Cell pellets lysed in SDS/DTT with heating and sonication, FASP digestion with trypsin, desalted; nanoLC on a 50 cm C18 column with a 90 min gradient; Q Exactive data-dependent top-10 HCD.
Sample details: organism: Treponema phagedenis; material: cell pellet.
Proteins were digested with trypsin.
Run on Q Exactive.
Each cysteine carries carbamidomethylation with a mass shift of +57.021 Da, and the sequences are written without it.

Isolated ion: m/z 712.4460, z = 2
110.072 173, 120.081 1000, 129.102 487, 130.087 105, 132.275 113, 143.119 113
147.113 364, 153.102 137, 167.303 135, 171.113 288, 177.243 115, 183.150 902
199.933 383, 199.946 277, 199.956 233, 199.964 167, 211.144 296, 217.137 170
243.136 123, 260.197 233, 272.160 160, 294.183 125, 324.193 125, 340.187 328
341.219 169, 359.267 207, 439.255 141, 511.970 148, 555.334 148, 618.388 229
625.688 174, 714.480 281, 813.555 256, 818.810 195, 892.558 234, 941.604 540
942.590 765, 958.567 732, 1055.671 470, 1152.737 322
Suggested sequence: LGTPLEVLQ[Deamidated]IVLK
Conf.: 0.95
Modifications: deamidation on Q9
Elemental formula: C67H118N14O19
Calculated monoisotopic mass: 1422.8698 Da
Mass error: +5.4 ppm
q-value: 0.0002
Observed mass: 1422.877 Da
Fragment ions: 147.113 (y1) | 260.197 (y2) | 359.267 (y3) | 714.480 (y6) | 813.555 (y7) | 942.590 (y8) | 1055.671 (y9) | 1152.737 (y10) | 171.113 (b2) | 272.160 (b3) | 129.102 (y1-H2O) | 130.087 (y1-NH3) | 618.388 (y11-H2O(2+)) | 153.102 (b2-H2O) | 143.119 (a2) | 340.187 (internal PLE) | 439.255 (internal PLEV)